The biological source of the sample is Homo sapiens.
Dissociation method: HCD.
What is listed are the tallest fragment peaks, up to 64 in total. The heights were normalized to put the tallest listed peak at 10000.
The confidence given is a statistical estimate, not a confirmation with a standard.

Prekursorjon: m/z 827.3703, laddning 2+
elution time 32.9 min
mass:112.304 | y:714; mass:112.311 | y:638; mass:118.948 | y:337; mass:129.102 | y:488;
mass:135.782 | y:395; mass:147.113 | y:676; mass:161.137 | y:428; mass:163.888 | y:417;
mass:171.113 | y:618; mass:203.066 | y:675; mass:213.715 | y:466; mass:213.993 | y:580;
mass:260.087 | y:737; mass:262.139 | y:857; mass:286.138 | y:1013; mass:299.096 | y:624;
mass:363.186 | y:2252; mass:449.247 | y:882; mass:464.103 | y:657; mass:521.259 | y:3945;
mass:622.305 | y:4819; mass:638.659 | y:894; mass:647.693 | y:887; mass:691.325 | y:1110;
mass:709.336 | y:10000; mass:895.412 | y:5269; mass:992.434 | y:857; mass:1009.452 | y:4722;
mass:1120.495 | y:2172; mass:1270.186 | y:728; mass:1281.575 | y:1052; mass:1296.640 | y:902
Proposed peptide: LGDSGSQNWSTGTTDK
ID confidence: secure, 99%
Mods: none; Formula: C67H104N20O29; Calculated monoisotopic mass: 1652.7278 Da; Precursor mass error: -1.1 ppm; Cleavages seen: 11 of 15; Source protein: Syntaxin-6 (STX6, O43752)
Identified fragments: 147.113 is y1 | 262.139 is y2 | 363.186 is y3 | 521.259 is y5 | 622.305 is y6 | 709.336 is y7 | 895.412 is y8 | 1009.452 is y9 | 1281.575 is y12 | 171.113 is b2 | 286.138 is b3 | 129.102 is y1-H2O | 691.325 is y7-H2O | 992.434 is y9-NH3 | 1120.495 is y10-NH3 | 203.066 is internal DS | 260.087 is internal GDS